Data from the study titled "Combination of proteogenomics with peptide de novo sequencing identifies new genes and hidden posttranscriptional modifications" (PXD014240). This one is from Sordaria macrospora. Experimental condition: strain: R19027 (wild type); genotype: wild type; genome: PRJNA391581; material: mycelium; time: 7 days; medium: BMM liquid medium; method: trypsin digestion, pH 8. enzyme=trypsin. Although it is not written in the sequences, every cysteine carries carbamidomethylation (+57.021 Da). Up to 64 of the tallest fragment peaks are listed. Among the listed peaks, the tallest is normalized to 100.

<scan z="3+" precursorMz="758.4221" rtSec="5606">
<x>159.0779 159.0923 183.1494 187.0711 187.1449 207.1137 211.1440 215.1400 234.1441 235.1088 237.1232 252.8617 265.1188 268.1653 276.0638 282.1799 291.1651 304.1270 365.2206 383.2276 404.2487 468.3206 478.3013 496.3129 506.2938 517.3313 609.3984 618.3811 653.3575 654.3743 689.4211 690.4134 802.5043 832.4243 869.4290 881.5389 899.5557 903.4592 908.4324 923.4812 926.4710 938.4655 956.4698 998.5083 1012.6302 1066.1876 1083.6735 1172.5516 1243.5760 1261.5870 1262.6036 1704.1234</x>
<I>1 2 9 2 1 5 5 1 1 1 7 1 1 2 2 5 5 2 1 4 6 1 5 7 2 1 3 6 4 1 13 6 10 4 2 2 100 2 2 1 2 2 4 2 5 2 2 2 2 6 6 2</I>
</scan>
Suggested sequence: TYKLFSESFSALPLATLIGSK (0.99)
Modifications: none
Chemical formula: C107H169N23O31
Share of listed intensity explained: 85%
Bonds covered: 15 of 20
Protein: Serine/threonine-protein phosphatase (SMACR_04499, A0A8S9A1T8)
Residues: 306-326
Precursor neutral mass: 2272.244 Da
Order taken from the database: T1-Y2, K3-L4, S6-E7, F9-S10, S20-K21
Marked peaks:
mz,ion
183.1494,int. LP-CO
187.1449,int. TL-CO
207.1137,int. FS-CO
211.1440,int. LP
215.1400,int. TL
234.1441,y2
235.1088,int. FS
237.1232,a2
265.1188,b2
282.1799,int. ALP
291.1651,y3
365.2206,a3
383.2276,int. PLAT
404.2487,y4
478.3013,a4
496.3129,int. PLATL
506.2938,b4
517.3313,y5
609.3984,int. PLATLI
618.3811,y6
653.3575,b5
689.4211,y7
802.5043,y8
869.4290,b7
881.5389,y9-H2O
899.5557,y9
938.4655,b8-H2O
956.4698,b8
1012.6302,y10
1083.6735,y11
1172.5516,b10-H2O
1243.5760,b11-H2O
1261.5870,b11